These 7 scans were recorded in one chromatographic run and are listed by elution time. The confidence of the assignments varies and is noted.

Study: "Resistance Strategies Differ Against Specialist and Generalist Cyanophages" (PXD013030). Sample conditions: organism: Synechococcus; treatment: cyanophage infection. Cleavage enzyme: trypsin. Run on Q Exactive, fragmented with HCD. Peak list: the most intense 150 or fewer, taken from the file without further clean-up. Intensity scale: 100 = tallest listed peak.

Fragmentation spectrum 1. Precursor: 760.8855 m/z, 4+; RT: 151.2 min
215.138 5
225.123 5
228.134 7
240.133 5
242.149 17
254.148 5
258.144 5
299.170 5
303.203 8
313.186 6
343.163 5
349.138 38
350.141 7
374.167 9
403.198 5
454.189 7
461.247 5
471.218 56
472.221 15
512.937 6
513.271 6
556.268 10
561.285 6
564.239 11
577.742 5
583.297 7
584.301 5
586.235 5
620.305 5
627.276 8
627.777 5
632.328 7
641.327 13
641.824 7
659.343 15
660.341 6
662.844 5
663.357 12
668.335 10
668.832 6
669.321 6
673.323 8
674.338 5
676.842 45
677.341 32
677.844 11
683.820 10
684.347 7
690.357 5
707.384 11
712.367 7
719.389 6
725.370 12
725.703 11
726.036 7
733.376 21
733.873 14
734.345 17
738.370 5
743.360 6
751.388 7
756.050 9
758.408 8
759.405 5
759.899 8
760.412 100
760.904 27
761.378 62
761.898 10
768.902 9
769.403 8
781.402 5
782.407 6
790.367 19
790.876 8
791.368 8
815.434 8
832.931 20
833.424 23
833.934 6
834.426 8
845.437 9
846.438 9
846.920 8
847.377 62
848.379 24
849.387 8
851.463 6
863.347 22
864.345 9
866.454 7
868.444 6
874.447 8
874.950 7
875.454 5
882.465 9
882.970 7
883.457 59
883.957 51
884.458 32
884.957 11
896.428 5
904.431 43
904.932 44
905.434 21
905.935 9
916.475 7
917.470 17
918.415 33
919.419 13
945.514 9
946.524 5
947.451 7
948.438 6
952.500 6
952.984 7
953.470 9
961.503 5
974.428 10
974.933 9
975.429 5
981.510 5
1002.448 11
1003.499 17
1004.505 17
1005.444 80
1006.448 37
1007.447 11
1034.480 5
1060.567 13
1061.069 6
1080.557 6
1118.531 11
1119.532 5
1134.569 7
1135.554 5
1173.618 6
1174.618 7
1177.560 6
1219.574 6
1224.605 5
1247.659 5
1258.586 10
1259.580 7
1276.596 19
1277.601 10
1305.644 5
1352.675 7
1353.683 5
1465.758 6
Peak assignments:
303.203  y3
561.285  y5
847.377  y8
918.415  y9
1005.444  y10
1118.531  y11
1219.574  y12
1276.596  y13
242.149  b2
556.268  b5
1080.557  b10
641.327  b12 2+
1352.675  b13
676.842  b13 2+
1465.758  b14
733.376  b14 2+
768.902  b15 2+
832.931  b16 2+
882.465  b17 2+
961.503  b19 2+
1258.586  y13-H2O
743.360  y15-H2O 2+
225.123  b2-NH3
668.335  b13-NH3 2+
952.500  b19-H2O 2+
952.984  b19-NH3 2+
240.133  int(VGT-H2O)
258.144  int(VGT)
299.170  int(NAI)
313.186  int(IAQ)
641.824  b12 2+ isotope
668.832  b13-NH3 2+ isotope
677.341  b13 2+ isotope
677.844  b13 2+ 2nd isotope
733.873  b14 2+ isotope
769.403  b15 2+ isotope
848.379  y8 isotope
849.387  y8 2nd isotope
882.970  b17 2+ isotope
919.419  y9 isotope
1006.448  y10 isotope
1007.447  y10 2nd isotope
1119.532  y11 isotope
1259.580  y13-H2O isotope
1277.601  y13 isotope
1353.683  b13 isotope
First choice: IQENAKPIADSNAIAQVGTISAGNDEEVGK isolated at M+1 (very strong)
Theoretical neutral mass: 3038.5156 Da | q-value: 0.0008

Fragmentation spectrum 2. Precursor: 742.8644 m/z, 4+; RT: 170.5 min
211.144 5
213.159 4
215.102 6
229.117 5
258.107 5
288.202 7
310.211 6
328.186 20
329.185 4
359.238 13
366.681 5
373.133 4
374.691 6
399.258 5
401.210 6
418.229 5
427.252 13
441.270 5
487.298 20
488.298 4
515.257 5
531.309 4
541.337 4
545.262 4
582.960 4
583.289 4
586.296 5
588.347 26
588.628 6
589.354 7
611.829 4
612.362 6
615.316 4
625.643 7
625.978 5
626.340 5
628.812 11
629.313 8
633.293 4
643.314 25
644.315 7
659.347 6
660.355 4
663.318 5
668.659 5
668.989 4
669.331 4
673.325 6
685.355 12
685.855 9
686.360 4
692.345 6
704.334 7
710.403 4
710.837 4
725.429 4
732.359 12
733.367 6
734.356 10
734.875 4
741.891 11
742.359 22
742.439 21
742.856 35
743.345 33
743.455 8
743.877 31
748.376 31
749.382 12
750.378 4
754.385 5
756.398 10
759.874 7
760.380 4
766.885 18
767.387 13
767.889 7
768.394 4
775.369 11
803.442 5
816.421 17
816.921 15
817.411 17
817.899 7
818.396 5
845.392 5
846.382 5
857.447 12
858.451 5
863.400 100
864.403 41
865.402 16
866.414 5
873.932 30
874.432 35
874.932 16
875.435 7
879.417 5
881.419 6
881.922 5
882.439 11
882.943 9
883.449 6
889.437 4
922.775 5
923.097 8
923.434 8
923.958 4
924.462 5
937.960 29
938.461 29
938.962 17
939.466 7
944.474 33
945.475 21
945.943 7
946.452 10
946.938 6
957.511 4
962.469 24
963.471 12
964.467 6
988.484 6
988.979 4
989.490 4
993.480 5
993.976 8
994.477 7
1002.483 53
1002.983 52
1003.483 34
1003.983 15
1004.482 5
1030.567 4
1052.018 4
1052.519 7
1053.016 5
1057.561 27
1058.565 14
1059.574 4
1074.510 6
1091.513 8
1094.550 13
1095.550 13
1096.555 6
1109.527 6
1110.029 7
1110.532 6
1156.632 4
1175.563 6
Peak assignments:
288.202  y2
359.238  y3
487.298  y4
588.347  y5
748.376  y6
374.691  y6 2+
863.400  y7
962.469  y8
1091.513  y9
211.144  b2
310.211  b3
803.442  b8
628.812  b12 2+
685.355  b13 2+
766.885  b14 2+
816.421  b15 2+
873.932  b16 2+
582.960  b16 3+
937.960  b17 2+
625.643  b17 3+
1002.483  b18 2+
668.659  b18 3+
1052.018  b19 2+
1109.527  b20 2+
845.392  y7-H2O
846.382  y7-NH3
993.480  b18-H2O 2+
993.976  b18-NH3 2+
213.159  int(VL)
215.102  int(VD)
229.117  int(EV)
258.107  int(QE)
373.133  int(DQE)
488.298  y4 isotope
583.289  b16 3+ isotope
589.354  y5 isotope
625.978  b17 3+ isotope
629.313  b12 2+ isotope
668.989  b18 3+ isotope
685.855  b13 2+ isotope
686.360  b13 2+ 2nd isotope
749.382  y6 isotope
767.387  b14 2+ isotope
767.889  b14 2+ 2nd isotope
768.394  b14 2+ 3rd isotope
816.921  b15 2+ isotope
864.403  y7 isotope
865.402  y7 2nd isotope
874.432  b16 2+ isotope
874.932  b16 2+ 2nd isotope
875.435  b16 2+ 3rd isotope
938.461  b17 2+ isotope
938.962  b17 2+ 2nd isotope
939.466  b17 2+ 3rd isotope
963.471  y8 isotope
964.467  y8 2nd isotope
994.477  b18-NH3 2+ isotope
1002.983  b18 2+ isotope
1003.483  b18 2+ 2nd isotope
1003.983  b18 2+ 3rd isotope
1052.519  b19 2+ isotope
1053.016  b19 2+ 2nd isotope
1110.029  b20 2+ isotope
1110.532  b20 2+ 2nd isotope
First choice: IPVLGHADGVC[Carbamidomethyl]HLYVDQEVDC[Carbamidomethyl]TQALR isolated at M+3 (very strong)
Theoretical neutral mass: 2964.4222 Da

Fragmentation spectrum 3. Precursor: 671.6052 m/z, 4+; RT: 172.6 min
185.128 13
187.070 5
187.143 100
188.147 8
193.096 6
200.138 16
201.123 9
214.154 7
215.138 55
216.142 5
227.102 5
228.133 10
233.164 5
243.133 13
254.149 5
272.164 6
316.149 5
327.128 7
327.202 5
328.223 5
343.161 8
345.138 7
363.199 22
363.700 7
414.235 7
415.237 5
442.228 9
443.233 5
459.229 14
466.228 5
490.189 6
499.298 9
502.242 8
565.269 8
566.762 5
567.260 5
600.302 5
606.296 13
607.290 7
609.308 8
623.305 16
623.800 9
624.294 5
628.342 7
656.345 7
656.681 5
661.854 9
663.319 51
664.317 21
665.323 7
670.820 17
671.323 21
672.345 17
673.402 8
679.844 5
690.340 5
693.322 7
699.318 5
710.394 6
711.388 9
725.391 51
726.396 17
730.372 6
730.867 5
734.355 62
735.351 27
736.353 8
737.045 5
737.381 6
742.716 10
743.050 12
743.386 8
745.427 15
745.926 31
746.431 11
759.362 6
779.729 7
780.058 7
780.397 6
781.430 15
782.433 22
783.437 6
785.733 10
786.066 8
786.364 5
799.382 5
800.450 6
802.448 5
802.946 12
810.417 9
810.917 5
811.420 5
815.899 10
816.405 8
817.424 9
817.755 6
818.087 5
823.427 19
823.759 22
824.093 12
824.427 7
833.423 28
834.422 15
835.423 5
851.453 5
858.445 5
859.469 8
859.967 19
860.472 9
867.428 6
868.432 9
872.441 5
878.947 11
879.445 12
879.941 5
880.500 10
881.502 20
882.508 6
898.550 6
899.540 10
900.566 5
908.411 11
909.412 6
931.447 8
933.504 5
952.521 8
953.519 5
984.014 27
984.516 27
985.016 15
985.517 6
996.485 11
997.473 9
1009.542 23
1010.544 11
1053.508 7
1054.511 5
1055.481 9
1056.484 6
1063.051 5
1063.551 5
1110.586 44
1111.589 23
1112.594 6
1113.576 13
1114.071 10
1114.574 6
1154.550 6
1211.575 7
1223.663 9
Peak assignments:
499.298  y4
628.342  y5
725.391  y6
363.199  y6 2+
952.521  y9
1009.542  y10
1110.586  y11
1223.663  y12
810.417  y16 2+
878.947  y17 2+
984.014  y19 2+
656.345  y19 3+
1063.051  y21 2+
1113.576  y22 2+
742.716  y22 3+
785.733  y23 3+
823.427  y24 3+
215.138  b2
328.223  b3
730.372  b14 2+
187.143  a2
228.133  int(GGL)
188.147  a2 isotope
216.142  b2 isotope
363.700  y6 2+ isotope
656.681  y19 3+ isotope
726.396  y6 isotope
743.050  y22 3+ isotope
743.386  y22 3+ 2nd isotope
786.066  y23 3+ isotope
810.917  y16 2+ isotope
811.420  y16 2+ 2nd isotope
823.759  y24 3+ isotope
824.093  y24 3+ 2nd isotope
824.427  y24 3+ 3rd isotope
879.445  y17 2+ isotope
879.941  y17 2+ 2nd isotope
953.519  y9 isotope
984.516  y19 2+ isotope
985.016  y19 2+ 2nd isotope
985.517  y19 2+ 3rd isotope
1010.544  y10 isotope
1063.551  y21 2+ isotope
1111.589  y11 isotope
1112.594  y11 2nd isotope
1114.071  y22 2+ isotope
1114.574  y22 2+ 2nd isotope
First choice: TLLETGTPIHGMAHITGGGLPENLPR isolated at M+1 (very strong)
Theoretical neutral mass: 2681.3959 Da | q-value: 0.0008

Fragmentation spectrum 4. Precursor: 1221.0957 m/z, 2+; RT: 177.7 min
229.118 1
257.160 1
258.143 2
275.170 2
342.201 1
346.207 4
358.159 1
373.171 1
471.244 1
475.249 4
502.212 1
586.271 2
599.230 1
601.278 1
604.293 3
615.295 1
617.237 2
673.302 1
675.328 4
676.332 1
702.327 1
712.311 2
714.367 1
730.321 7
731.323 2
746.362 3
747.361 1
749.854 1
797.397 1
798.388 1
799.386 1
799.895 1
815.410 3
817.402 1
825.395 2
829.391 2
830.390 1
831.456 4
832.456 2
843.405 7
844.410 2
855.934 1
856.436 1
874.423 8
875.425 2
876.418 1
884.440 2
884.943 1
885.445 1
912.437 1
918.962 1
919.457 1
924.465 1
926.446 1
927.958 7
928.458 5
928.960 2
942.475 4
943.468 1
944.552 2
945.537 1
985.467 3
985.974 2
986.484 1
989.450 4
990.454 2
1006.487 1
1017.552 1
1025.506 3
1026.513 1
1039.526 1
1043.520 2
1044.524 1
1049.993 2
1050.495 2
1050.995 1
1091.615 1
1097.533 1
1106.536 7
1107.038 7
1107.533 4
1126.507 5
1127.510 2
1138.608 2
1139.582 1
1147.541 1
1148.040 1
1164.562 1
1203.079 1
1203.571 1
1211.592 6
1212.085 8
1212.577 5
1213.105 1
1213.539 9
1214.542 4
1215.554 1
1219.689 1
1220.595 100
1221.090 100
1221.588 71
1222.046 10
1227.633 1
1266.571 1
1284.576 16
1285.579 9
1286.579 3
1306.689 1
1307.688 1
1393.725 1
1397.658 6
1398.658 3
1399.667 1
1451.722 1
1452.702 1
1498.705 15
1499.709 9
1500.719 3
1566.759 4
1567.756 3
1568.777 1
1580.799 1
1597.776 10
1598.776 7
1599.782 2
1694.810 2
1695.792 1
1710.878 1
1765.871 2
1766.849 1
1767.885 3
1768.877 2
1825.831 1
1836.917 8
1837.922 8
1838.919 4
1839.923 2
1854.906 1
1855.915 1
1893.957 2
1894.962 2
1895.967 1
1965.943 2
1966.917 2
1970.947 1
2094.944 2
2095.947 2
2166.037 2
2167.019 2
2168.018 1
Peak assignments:
275.170  y2
346.207  y3
475.249  y4
604.293  y5
675.328  y6
746.362  y7
817.402  y8
874.423  y9
989.450  y10
1126.507  y11
1213.539  y12
1284.576  y13
1397.658  y14
1498.705  y15
749.854  y15 2+
1597.776  y16
799.386  y16 2+
1710.878  y17
855.934  y17 2+
1767.885  y18
884.440  y18 2+
1854.906  y19
927.958  y19 2+
985.467  y20 2+
1049.993  y21 2+
1106.536  y22 2+
229.118  b2
342.201  b3
471.244  b4
586.271  b5
673.302  b6
730.321  b7
843.405  b8
942.475  b9
1043.520  b10
1227.633  b12
1451.722  b14
1566.759  b15
1694.810  b17
1765.871  b18
1965.943  b20
1147.541  b23 2+
257.160  y2-H2O
258.143  y2-NH3
1266.571  y13-H2O
1097.533  y22-H2O 2+
712.311  b7-H2O
825.395  b8-H2O
924.465  b9-H2O
1025.506  b10-H2O
702.327  a7
815.410  a8
1211.592  precursor-H2O 2+
1220.595  precursor 2+
358.159  int(DIE)
373.171  int(DSGI)
676.332  y6 isotope
731.323  b7 isotope
747.361  y7 isotope
799.895  y16 2+ isotope
844.410  b8 isotope
856.436  y17 2+ isotope
875.425  y9 isotope
884.943  y18 2+ isotope
885.445  y18 2+ 2nd isotope
928.458  y19 2+ isotope
928.960  y19 2+ 2nd isotope
985.974  y20 2+ isotope
986.484  y20 2+ 2nd isotope
990.454  y10 isotope
1026.513  b10-H2O isotope
1044.524  b10 isotope
1050.495  y21 2+ isotope
1050.995  y21 2+ 2nd isotope
1107.038  y22 2+ isotope
1107.533  y22 2+ 2nd isotope
1127.510  y11 isotope
1148.040  b23 2+ isotope
1212.085  precursor-H2O 2+ isotope
1212.577  precursor-H2O 2+ 2nd isotope
1214.542  y12 isotope
1215.554  y12 2nd isotope
1221.090  precursor 2+ isotope
1221.588  precursor 2+ 2nd isotope
1285.579  y13 isotope
1286.579  y13 2nd isotope
1398.658  y14 isotope
1399.667  y14 2nd isotope
1499.709  y15 isotope
1500.719  y15 2nd isotope
1567.756  b15 isotope
1598.776  y16 isotope
1599.782  y16 2nd isotope
1768.877  y18 isotope
1855.915  y19 isotope
First choice: IDIEDSGIVTIASHDGAAAEEAQK isolated at M+1 (very strong)
Theoretical neutral mass: 2439.1765 Da | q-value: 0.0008

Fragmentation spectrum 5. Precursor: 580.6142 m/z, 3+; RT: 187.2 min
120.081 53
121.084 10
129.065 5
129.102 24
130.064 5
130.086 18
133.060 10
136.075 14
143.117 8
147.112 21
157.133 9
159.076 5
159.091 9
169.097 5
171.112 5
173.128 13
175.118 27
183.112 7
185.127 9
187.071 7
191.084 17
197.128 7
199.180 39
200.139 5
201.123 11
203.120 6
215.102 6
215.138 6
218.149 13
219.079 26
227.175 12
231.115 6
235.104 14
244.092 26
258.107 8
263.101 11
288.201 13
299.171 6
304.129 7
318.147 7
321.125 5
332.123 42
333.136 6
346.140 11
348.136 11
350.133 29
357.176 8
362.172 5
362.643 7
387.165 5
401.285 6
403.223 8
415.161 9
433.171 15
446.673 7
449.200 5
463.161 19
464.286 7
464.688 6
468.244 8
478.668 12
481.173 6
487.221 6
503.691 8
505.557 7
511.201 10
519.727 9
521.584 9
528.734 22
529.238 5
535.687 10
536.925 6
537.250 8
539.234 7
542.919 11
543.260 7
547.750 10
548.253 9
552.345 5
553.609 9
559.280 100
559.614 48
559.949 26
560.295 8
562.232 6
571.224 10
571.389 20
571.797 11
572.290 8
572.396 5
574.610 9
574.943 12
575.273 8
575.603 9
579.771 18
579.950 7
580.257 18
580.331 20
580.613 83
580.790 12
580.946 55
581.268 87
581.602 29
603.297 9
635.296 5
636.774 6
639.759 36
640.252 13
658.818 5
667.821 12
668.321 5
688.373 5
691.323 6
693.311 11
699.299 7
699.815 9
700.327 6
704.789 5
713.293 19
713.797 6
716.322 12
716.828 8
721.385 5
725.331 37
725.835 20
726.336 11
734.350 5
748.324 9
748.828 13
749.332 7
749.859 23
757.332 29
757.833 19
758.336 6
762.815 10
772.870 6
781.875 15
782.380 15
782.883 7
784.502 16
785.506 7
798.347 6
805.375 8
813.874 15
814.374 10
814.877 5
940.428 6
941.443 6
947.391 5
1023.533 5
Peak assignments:
175.118  y1
288.201  y2
401.285  y3
571.389  y5
784.502  y7
635.296  y12 2+
699.815  y13 2+
757.332  y14 2+
813.874  y15 2+
542.919  y15 3+
227.175  b2
603.297  y12-CH4SO 2+
667.821  y13-CH4SO 2+
725.331  y14-CH4SO 2+
748.324  y14-H2O 2+
781.875  y15-CH4SO 2+
199.180  a2
559.280  precursor-CH4SO 3+
574.610  precursor-H2O 3+
574.943  precursor-NH3 3+
580.613  precursor 3+
559.614  precursor-CH4SO 3+ isotope
559.949  precursor-CH4SO 3+ 2nd isotope
572.396  y5 isotope
575.273  precursor-NH3 3+ isotope
575.603  precursor-NH3 3+ 2nd isotope
580.946  precursor 3+ isotope
668.321  y13-CH4SO 2+ isotope
725.835  y14-CH4SO 2+ isotope
726.336  y14-CH4SO 2+ 2nd isotope
748.828  y14-H2O 2+ isotope
749.332  y14-H2O 2+ 2nd isotope
757.833  y14 2+ isotope
758.336  y14 2+ 2nd isotope
782.380  y15-CH4SO 2+ isotope
782.883  y15-CH4SO 2+ 2nd isotope
785.506  y7 isotope
814.374  y15 2+ isotope
814.877  y15 2+ 2nd isotope
First choice: LLDEGM[Oxidation]AGDNVGLLLR and a calcium ion in place of two protons (+37.947 Da), position not fixed by the fragments (moderate)

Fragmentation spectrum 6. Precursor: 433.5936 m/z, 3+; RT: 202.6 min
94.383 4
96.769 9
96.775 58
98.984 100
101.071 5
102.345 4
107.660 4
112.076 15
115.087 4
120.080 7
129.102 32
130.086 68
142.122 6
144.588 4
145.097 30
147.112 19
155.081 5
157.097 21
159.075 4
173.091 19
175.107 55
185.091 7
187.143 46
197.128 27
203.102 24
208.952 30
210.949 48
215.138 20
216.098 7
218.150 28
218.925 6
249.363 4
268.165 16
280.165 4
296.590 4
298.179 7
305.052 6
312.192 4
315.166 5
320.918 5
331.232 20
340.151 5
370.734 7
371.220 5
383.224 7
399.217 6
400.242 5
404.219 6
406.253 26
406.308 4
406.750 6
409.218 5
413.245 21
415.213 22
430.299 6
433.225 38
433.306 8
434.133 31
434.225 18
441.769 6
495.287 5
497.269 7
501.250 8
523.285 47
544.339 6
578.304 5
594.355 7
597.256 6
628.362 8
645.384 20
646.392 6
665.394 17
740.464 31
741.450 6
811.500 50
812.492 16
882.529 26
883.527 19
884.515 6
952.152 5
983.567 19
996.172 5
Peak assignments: no assignments
First choice: unknown

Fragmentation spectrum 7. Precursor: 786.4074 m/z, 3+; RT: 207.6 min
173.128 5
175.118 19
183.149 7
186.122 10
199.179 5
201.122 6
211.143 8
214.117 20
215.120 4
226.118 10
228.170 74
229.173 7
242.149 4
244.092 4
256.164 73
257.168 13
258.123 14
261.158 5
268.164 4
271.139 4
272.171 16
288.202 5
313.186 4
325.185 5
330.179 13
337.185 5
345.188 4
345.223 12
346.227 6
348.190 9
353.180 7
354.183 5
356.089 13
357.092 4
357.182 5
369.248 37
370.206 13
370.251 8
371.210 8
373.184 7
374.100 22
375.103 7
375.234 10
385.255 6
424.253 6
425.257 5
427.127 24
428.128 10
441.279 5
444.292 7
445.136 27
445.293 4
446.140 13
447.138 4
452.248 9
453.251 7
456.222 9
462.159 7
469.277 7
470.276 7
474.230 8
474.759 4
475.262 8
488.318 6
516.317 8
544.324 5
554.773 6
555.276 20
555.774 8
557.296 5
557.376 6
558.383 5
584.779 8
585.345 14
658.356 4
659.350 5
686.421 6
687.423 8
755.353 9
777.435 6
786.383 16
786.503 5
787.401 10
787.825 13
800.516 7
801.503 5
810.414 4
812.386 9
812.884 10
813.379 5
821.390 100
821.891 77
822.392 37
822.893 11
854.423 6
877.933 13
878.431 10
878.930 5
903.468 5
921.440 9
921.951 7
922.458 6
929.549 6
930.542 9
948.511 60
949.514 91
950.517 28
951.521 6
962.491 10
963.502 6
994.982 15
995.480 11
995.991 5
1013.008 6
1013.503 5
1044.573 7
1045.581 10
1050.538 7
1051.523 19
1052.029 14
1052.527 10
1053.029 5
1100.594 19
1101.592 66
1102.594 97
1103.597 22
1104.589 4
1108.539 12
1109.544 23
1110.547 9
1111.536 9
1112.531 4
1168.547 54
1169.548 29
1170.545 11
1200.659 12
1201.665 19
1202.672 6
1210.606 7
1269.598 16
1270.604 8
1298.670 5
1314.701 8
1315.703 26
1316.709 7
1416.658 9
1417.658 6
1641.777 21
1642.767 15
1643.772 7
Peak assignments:
175.118  y1
272.171  y2
385.255  y3
810.414  y7
1168.547  y10
584.779  y10 2+
1269.598  y11
1416.658  y12
1641.777  y15
821.390  y15 2+
877.933  y16 2+
921.440  y17 2+
994.982  y18 2+
1051.523  y19 2+
256.164  b2
369.248  b3
516.317  b4
812.386  y15-H2O 2+
812.884  y15-NH3 2+
228.170  a2
488.318  a4
226.118  int(PGA)
268.164  int(LPG)
330.179  int(LFS-H2O)
348.190  int(LFS)
373.184  int(PGAF)
474.230  int(PGAFT)
229.173  a2 isotope
257.168  b2 isotope
370.251  b3 isotope
813.379  y15-NH3 2+ isotope
821.891  y15 2+ isotope
822.392  y15 2+ 2nd isotope
822.893  y15 2+ 3rd isotope
878.431  y16 2+ isotope
878.930  y16 2+ 2nd isotope
995.480  y18 2+ isotope
995.991  y18 2+ 2nd isotope
1052.029  y19 2+ isotope
1052.527  y19 2+ 2nd isotope
1053.029  y19 2+ 3rd isotope
1169.548  y10 isotope
1170.545  y10 2nd isotope
1270.604  y11 isotope
1417.658  y12 isotope
1642.767  y15 isotope
1643.772  y15 2nd isotope
First choice: [Carbamidomethyl]-VVLFSLPGAFTPTC[Carbamidomethyl]SSNHLPR (moderate)